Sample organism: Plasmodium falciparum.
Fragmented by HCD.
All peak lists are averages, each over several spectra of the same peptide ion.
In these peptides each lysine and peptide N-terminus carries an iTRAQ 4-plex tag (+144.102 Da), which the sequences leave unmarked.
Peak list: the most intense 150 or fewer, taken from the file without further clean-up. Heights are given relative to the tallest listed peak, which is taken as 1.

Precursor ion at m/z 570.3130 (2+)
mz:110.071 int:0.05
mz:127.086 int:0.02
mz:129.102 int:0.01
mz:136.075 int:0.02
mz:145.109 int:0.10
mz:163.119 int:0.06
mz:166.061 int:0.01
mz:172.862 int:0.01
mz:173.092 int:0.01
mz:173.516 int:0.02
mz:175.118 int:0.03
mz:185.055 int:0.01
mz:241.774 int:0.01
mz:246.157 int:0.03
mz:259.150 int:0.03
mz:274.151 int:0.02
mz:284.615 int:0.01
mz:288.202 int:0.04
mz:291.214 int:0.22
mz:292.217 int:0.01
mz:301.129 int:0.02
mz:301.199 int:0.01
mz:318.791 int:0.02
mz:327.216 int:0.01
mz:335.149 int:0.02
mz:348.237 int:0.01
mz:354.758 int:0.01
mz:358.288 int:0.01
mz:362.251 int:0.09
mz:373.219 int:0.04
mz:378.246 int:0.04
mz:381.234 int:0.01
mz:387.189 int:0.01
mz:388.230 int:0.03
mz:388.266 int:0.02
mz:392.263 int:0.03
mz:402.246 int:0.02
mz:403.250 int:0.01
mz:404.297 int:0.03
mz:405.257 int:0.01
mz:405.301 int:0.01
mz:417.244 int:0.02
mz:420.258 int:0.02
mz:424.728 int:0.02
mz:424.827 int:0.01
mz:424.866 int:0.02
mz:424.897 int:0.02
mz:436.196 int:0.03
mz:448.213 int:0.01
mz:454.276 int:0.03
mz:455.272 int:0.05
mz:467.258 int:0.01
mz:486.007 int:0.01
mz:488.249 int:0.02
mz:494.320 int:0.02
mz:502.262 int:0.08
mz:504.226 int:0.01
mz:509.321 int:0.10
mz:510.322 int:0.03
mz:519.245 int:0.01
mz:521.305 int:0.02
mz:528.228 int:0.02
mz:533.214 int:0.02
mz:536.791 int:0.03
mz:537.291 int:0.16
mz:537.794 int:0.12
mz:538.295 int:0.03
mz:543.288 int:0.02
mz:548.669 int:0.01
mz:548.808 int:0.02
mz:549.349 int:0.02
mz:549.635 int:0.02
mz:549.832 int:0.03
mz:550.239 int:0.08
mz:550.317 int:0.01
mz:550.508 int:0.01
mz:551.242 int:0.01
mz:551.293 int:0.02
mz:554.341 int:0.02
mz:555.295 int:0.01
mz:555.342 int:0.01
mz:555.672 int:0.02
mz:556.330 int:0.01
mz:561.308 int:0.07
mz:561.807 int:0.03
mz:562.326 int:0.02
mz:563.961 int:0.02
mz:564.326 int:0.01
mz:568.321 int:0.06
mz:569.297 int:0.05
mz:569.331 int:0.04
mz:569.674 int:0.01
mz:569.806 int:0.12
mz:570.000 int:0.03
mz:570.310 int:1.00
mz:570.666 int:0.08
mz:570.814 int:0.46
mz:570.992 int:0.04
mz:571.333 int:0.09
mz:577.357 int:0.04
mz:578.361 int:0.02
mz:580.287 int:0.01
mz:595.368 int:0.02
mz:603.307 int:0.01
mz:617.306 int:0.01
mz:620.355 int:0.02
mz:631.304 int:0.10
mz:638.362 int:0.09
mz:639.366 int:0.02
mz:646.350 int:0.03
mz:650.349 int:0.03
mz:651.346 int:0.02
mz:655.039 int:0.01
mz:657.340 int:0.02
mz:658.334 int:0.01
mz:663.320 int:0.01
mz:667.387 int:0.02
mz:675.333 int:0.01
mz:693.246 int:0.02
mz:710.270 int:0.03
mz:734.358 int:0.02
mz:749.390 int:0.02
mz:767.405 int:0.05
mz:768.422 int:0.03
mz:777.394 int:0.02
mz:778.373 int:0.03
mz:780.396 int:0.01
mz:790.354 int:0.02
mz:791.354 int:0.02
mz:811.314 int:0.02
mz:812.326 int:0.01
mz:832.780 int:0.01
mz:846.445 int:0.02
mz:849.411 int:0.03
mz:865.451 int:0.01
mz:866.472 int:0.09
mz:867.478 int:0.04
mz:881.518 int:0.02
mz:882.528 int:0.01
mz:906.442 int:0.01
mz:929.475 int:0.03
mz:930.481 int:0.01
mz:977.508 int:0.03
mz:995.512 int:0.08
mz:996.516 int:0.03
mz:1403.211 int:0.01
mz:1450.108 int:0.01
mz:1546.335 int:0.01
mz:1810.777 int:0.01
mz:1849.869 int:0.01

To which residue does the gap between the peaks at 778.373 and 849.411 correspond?
Taking the difference yields 71.038, in agreement with alanine (A), residue mass 71.037.

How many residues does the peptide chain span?
7 residues in total.

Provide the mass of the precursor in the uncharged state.
1138.611 Da. Working: subtract the proton mass 1.00728 from the m/z, then multiply by 2.

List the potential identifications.
EVEEFAK
Confidence: 99%
Runners-up: n/a

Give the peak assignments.
145.109,tag ion
246.157,a1+
274.151,b1+
291.214,y1+
292.217,y1+ isotope
362.251,y2+
373.219,b2+
502.262,b3+
509.321,y3+
510.322,y3+ isotope
561.308,p-H2O++
561.807,p-H2O++ isotope
570.310,p++
570.814,p++ isotope
603.307,a4+
620.355,y4-H2O+
631.304,b4+
638.362,y4+
639.366,y4+ isotope
749.390,y5-H2O+
767.405,y5+
778.373,b5+
849.411,b6+
866.472,y6+
867.478,y6+ isotope